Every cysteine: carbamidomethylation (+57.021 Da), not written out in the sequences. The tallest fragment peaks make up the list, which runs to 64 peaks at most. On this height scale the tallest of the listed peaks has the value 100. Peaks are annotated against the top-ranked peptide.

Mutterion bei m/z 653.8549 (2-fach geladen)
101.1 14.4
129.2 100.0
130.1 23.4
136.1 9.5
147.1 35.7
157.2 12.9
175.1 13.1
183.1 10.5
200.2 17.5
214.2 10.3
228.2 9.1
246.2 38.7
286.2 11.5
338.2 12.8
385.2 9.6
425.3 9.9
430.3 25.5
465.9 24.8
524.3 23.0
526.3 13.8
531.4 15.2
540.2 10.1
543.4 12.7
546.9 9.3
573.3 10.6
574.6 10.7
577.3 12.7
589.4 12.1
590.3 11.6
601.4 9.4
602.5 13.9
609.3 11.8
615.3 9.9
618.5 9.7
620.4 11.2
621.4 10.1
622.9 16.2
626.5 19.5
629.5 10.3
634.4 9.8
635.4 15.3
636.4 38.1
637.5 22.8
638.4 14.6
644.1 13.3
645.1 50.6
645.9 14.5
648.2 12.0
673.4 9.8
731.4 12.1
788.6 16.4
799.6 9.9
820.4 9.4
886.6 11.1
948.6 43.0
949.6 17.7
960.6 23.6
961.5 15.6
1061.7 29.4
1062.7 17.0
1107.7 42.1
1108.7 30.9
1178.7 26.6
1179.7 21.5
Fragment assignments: 147.1 y1; 246.2 y2; 430.3 y4; 531.4 y5; 602.5 y6; 673.4 y7; 788.6 y8; 960.6 y10; 1107.7 y11; 1178.7 y12; 200.2 b2; 634.4 b6; 948.6 b10; 1061.7 b11; 129.2 y1-H2O; 228.2 y2-H2O; 886.6 y9-NH3; 183.1 b2-NH3; 101.1 a1; 645.1 p-H2O²⁺; 949.6 b10+i; 961.5 y10+i; 1062.7 b11+i; 1108.7 y11+i; 1179.7 y12+i
Leading candidate: KAFGDDAATAIVK
Assignment confidence: 0.99
PTMs: none | Molecular formula: C58H95N15O19 | Monoisotopic mass: 1305.6929 Da | Mass error: +1.8 ppm | Intensity explained: 55% | Bond coverage: 11 of 12 | Taxon: Toxoplasma gondii | Order not shown by the fragments: G4-D5

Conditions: Material from Toxoplasma gondii was analysed. The proteins were cleaved with trypsin. Instrument for these spectra: Orbitrap Eclipse. MS2 resolution: low (0.5 m/z tolerance).